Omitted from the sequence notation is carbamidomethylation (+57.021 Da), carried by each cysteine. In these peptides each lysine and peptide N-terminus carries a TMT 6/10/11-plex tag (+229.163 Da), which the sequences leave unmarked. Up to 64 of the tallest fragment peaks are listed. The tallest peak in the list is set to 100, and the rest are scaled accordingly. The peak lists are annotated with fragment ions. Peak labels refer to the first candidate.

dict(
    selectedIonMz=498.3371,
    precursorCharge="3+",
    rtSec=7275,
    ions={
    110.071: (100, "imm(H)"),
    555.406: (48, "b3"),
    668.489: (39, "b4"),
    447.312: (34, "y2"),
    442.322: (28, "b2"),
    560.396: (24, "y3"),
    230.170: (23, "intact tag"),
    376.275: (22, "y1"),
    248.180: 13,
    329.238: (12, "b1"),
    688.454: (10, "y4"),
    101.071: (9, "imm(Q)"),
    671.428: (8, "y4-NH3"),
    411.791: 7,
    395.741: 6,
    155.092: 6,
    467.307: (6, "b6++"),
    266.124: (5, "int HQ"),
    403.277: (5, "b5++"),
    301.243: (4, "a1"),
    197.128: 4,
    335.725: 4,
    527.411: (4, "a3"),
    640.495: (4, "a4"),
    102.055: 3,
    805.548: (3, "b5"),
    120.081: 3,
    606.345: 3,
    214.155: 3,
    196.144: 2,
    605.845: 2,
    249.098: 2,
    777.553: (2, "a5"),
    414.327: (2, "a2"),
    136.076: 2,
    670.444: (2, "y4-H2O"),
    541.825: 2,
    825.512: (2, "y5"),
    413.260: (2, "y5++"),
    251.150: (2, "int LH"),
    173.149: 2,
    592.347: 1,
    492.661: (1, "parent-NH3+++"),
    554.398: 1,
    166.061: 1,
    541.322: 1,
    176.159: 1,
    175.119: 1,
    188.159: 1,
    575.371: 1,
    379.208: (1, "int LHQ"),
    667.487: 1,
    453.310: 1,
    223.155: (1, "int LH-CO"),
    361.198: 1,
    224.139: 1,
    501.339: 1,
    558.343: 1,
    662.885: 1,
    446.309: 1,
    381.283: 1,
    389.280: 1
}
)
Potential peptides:
  VLLLHQLAK: high, 99%
Modifications: only the fixed ones; Molecular formula: C65[13C]8H127N15[15N]2O15; Monoisotopic mass: 1491.9907 Da; Precursor error: -0.8 ppm; Bond coverage: 8 of 8; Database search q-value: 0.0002; Species: Mus musculus; Observed mass: 1491.989 Da

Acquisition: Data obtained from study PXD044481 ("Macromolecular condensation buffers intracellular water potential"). Material from Mus musculus was analysed. Experimental condition: material: primary lung fibroblasts; tmt channels: control, hypoosmotic, hyperosmotic, low temperature, high temperature (duplicates) mixed in one run. Peptides were produced with trypsin as the protease. Measured on Q Exactive (HCD).